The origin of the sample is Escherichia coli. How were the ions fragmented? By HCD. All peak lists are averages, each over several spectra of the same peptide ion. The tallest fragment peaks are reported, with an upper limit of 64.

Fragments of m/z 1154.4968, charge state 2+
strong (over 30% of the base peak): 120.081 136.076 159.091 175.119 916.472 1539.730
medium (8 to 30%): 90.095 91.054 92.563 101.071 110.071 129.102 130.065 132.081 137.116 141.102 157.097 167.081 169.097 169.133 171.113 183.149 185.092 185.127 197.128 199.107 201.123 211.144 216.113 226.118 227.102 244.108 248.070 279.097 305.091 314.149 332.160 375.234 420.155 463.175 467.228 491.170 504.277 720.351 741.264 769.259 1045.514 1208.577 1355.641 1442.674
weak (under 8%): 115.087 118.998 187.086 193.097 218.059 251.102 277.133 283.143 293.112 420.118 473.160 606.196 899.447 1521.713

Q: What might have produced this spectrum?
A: YDSGCGWPSFYEPVSEESIR (0.99)

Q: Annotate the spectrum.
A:
- y8, 916.472
- imm(Y), 136.076
- y13, 1539.730
- imm(W), 159.091
- imm(F), 120.081
- y1, 175.119
- y10, 1208.577
- y9, 1045.514
- y3, 375.234
- internal GW, 244.108
- y6, 720.351
- y4, 504.277
- internal PS, 185.092
- internal PSF-H2O, 314.149
- b2, 279.097
- internal PSF, 332.160
- internal SGCG, 305.091
- internal PV, 197.128
- y11, 1355.641
- internal PS-H2O, 167.081
- a7, 741.264
- internal EP, 227.102
- internal PV-CO, 169.133
- y12, 1442.674
- internal SI, 201.123
- b7, 769.259
- internal EP-CO, 199.107
- internal GW-CO, 216.113
- internal SGC, 248.070
- internal PS-CO, 157.097
- internal YE, 293.112
- a2, 251.102
- y13-H2O, 1521.713
- y8-NH3, 899.447
- internal GCG, 218.059

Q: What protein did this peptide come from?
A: Peptide methionine sulfoxide reductase MsrB (msrB, P0A746), residues 60 to 79.

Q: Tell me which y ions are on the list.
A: y1, y3, y4, y6, y8, y9, y10, y11, y12 and y13.

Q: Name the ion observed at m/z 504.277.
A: m/z: 504.277 | Ion: y4 | Description: the last 4 residues (ESIR), charge 1+

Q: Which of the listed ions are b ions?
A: b2 and b7.